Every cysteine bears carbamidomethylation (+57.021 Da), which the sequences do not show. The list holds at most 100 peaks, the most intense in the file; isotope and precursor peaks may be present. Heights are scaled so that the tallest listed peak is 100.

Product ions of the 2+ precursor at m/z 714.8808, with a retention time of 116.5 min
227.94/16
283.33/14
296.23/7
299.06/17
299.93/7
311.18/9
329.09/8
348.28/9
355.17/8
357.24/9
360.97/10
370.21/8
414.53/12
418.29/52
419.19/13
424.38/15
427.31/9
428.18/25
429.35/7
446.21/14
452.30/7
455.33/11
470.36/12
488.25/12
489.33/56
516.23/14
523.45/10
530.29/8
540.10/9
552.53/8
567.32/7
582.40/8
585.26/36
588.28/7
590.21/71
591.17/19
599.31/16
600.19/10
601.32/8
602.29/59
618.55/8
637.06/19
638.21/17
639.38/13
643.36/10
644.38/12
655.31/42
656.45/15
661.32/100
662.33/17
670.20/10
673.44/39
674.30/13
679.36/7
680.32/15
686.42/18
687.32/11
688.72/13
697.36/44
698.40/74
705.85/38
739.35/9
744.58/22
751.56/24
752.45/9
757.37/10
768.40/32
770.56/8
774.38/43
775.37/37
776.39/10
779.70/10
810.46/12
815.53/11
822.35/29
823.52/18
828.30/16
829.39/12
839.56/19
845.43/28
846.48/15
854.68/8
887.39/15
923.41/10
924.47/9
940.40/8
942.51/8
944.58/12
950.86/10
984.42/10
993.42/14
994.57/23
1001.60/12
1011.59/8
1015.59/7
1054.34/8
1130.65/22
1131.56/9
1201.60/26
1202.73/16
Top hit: NIAENLLATAGGER
Chance of being right: 99%
Modifications: none; Share of listed intensity explained: 37%; Backbone bonds with an ion: 9 of 13; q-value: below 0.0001; Observed mass: 1427.747 Da; Order not shown by the fragments: N1-I2, G11-R14
Peak annotations:
mz,ion
299.06,b3
418.29,y4
419.19,y4 isotope
428.18,b4
429.35,b4 isotope
489.33,y5
590.21,y6
591.17,y6 isotope
655.31,b6
656.45,b6 isotope
661.32,y7
662.33,y7 isotope
705.85,precursor-H2O 2+
757.37,y8-NH3
768.40,b7
774.38,y8
887.39,y9
940.40,b9
1001.60,y10
1011.59,b10
1130.65,y11
1131.56,y11 isotope
1201.60,y12
1202.73,y12 isotope

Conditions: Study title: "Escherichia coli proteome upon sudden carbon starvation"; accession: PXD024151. The origin of the sample is Escherichia coli. Sample conditions: material: cells. enzyme=trypsin. The instrument was LTQ Orbitrap Elite, and the fragmentation method was CID. Expect fragment mass errors of up to 0.5 m/z.